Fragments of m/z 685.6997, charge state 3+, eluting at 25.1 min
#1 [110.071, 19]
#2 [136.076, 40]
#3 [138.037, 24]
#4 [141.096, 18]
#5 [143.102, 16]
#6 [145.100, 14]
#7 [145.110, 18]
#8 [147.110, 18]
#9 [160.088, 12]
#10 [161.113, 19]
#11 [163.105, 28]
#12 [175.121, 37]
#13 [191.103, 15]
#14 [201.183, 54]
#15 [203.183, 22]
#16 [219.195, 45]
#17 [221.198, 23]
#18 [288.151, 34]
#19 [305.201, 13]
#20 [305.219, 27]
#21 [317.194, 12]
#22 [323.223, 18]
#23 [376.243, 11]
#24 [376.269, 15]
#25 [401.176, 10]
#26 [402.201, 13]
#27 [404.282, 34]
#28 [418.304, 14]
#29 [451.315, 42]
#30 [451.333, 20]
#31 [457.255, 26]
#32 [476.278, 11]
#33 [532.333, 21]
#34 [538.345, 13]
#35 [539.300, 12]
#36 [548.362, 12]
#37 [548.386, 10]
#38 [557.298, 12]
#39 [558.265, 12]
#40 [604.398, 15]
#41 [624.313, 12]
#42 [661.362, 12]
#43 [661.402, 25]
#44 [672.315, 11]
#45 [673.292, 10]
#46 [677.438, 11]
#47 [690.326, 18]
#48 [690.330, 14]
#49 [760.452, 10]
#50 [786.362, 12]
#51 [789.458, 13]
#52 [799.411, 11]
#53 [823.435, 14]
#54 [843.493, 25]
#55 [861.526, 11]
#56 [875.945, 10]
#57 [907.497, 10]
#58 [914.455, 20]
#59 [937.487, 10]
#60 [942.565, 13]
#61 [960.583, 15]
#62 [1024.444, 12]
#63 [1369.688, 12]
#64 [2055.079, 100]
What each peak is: 2055.08 = p; 136.08 = imm. Y; 175.12 = y(1); 404.28 = b(1); 288.15 = y(4)^2+; 843.49 = b(5)-H2O; 661.40 = b(3); 532.33 = b(2); 914.46 = y(7)-H2O; 690.33 = y(5); 960.58 = b(6); 402.20 = y(6)^2+; 942.57 = b(6)-H2O; 558.27 = y(4)-NH3; 786.36 = y(6)-NH3; 672.32 = y(5)-H2O; 673.29 = y(5)-NH3
Interpretation: (itraq8)-VQELSVYEIN(deam)ERDR - tentative; or (itraq8)-VQELSVYEINERDR selected as M+1 - speculative
Deamidation and a 13C precursor both add about 1 Da.

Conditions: Source organism: Arachis hypogaea. Recorded for this sample: run type: fraction series; material: shell; extract: high-pH reversed-phase peptide fraction; itraq channels: mixed treatment conditions. The proteins had been digested by trypsin. Data were collected on TripleTOF 5600.